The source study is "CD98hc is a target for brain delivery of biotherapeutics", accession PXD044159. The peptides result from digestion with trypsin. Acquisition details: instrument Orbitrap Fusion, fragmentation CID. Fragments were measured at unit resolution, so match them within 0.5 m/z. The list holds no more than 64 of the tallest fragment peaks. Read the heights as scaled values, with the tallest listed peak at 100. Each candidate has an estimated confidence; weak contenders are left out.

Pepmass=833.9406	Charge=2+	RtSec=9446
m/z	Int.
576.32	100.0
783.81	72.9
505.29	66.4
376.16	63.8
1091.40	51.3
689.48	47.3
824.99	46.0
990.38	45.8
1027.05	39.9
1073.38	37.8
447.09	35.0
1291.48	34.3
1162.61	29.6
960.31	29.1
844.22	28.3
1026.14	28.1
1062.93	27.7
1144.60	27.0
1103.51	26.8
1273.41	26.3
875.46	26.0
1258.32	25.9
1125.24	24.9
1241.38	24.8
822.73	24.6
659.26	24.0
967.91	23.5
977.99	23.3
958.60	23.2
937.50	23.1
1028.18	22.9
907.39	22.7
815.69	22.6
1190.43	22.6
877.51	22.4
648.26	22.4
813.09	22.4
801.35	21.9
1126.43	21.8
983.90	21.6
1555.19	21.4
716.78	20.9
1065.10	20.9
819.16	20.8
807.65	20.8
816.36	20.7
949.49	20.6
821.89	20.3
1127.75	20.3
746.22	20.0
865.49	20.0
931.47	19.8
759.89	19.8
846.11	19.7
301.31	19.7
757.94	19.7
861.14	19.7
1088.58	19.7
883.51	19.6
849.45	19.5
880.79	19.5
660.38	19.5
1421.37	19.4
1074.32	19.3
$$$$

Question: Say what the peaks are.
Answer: {"376.16": "y1", "505.29": "y2", "576.32": "y3", "689.48": "y4", "875.46": "y6", "990.38": "y7", "1103.51": "y8", "1190.43": "y9", "716.78": "y11(2+)", "907.39": "b8", "1091.40": "b10", "1162.61": "b11", "1291.48": "b12", "659.26": "b6-H2O", "960.31": "b9-H2O", "1073.38": "b10-H2O", "1144.60": "b11-H2O", "1273.41": "b12-H2O", "824.99": "precursor-H2O(2+)", "1074.32": "b10-H2O+i"}

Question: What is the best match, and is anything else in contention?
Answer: SFLESIDDALAEK(tmt) (confidence 99%)

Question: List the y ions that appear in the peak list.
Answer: y1, y2, y3, y4, y6, y7, y8, y9 and y11.

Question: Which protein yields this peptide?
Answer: TGF-beta-activated kinase 1 and MAP3K7-binding protein 1 (TAB1, Q15750), residues 116 to 128.

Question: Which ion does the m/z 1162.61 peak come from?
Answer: The peak at m/z 1162.61 is assigned to b11, which represents the first 11 residues (SFLESIDDALA), charge 1+.